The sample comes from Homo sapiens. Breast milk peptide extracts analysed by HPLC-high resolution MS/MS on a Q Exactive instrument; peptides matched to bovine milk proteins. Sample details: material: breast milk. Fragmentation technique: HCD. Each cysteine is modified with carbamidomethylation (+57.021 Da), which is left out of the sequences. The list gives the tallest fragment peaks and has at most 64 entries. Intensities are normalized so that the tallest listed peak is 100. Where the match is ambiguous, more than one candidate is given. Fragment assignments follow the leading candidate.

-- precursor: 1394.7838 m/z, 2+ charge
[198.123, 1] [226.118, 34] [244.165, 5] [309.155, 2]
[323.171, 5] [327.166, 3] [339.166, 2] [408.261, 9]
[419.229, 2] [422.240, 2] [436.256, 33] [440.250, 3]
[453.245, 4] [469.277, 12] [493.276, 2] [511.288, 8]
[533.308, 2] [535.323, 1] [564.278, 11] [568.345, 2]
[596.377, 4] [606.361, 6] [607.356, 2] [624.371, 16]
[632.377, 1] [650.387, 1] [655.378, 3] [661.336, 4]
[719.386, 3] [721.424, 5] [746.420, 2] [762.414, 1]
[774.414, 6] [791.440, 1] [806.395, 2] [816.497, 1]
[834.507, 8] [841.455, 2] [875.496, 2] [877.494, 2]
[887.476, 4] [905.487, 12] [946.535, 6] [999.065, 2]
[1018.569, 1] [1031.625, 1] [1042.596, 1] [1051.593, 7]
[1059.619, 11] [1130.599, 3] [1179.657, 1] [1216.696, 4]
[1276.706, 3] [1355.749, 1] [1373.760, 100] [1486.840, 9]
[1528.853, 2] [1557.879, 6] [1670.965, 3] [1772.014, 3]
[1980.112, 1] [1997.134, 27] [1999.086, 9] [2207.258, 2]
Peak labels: {"y2": 244.165, "y4": 469.277, "y5": 568.345, "y6": 655.378, "y7": 841.455, "y9": 1051.593, "y10": 1179.657, "y11": 1276.706, "y12": 1373.760, "y13": 1486.840, "y14": 1557.879, "y15": 1670.965, "y16": 1772.014, "y18": 1997.134, "y18 2+": 999.065, "y20": 2207.258, "y22 2+": 1216.696, "b4": 453.245, "b7": 791.440, "y12-H2O": 1355.749, "y18-NH3": 1980.112, "b3-NH3": 339.166, "b5-NH3": 564.278, "b6-NH3": 661.336, "b7-NH3": 774.414, "int. PQ-CO": 198.123, "int. PQ": 226.118, "int. PQT-H2O": 309.155, "int. PQP": 323.171, "int. PQT": 327.166, "int. VPQP": 422.240, "int. PQPI": 436.256, "int. IPQT": 440.250, "int. PQTLA": 511.288, "int. PQPIP": 533.308, "int. PQTLAL": 624.371, "int. PIPQTL": 650.387, "int. PPQPLW": 719.386}
Rank 1: QQVPQPIPQTLALPPQPLWSVPQPK selected as M+1
Certainty: 0.90
Chemical formula: C131H207N33O34
Share of listed intensity explained: 77%
Backbone bonds with an ion: 17 of 24